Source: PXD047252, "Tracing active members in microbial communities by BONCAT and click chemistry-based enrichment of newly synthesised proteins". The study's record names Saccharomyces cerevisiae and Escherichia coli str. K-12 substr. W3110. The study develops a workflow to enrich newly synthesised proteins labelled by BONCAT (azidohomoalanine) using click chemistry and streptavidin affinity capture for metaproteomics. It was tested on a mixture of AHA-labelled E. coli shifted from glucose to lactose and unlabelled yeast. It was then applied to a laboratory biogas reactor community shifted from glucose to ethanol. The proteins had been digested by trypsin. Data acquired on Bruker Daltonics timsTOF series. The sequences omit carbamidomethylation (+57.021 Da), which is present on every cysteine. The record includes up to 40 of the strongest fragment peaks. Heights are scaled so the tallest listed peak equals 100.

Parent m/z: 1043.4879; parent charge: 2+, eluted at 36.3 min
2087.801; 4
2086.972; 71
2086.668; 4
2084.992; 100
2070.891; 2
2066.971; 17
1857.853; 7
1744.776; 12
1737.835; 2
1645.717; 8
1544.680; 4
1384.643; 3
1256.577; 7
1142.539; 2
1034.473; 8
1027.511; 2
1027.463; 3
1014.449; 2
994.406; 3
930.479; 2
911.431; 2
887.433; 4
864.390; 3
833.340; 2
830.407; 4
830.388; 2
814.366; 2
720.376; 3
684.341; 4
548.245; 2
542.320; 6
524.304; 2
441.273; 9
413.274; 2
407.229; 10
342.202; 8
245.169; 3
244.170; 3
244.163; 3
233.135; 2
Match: DIIVTCQGGDYTNEIYPK
ID confidence: very high, 99%
Modified residues: only the fixed ones
Calculated mass: 2084.9725 Da
Mass error: -5.4 ppm
Backbone bonds with an ion: 11 of 17
Termini: one end was not made by the enzyme
Order not shown by the fragments: D1-I2, Y11-I15, P17-K18
Peak labels:
1744.776 y15
407.229 y3
441.273 b4
1034.473 parent-18^2
1645.717 y14
342.202 b3
1256.577 y11
1857.853 y16
542.320 b5
887.433 b8
830.407 b7
1544.680 y13
684.341 b6-18
1384.643 y12
244.163 y2
864.390 y15-17^2
524.304 b5-18
814.366 y14-18^2
413.274 a4
1027.511 y8
1142.539 y9